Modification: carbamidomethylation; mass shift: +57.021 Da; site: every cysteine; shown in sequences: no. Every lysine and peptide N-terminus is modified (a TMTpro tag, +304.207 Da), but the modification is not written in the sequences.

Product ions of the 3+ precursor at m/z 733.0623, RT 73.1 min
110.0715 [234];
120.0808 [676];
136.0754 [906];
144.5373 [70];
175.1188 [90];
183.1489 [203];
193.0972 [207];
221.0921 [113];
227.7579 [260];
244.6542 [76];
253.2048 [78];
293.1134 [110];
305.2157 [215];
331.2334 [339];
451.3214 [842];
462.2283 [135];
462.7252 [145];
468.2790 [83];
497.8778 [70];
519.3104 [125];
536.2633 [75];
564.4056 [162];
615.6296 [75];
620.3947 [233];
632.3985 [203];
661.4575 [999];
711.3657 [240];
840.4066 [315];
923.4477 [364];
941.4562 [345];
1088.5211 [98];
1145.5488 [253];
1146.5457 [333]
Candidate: YNEETFGYEVPIK (prob. 99%)
Modified residues: only the fixed ones
Molecular formula: C90[13C]14H155N17[15N]4O30
Monoisotopic mass: 2196.1600 Da
Backbone bonds with an ion: 9 of 12
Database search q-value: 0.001
Organism: Homo sapiens
Measured neutral mass: 2196.165 Da
Order taken from the database: N2-E3, Y8-V10
Assigned peaks:
661.4575  y3
136.0754  imm. Y
451.3214  y1
120.0808  imm. F
923.4477  b5-H2O
941.4562  b5
331.2334  y3²⁺
1146.5457  b7+i
840.4066  b4
1145.5488  b7
711.3657  b3
305.2157  cleaved tag
193.0972  internal GY-CO
564.4056  y2
221.0921  internal GY
293.1134  internal YE
1088.5211  b6
468.2790  b1

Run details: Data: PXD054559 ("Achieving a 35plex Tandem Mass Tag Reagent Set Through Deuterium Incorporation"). The sample material stems from Homo sapiens. Sample details: material: cells. The protease here was trypsin. Fragmented using HCD.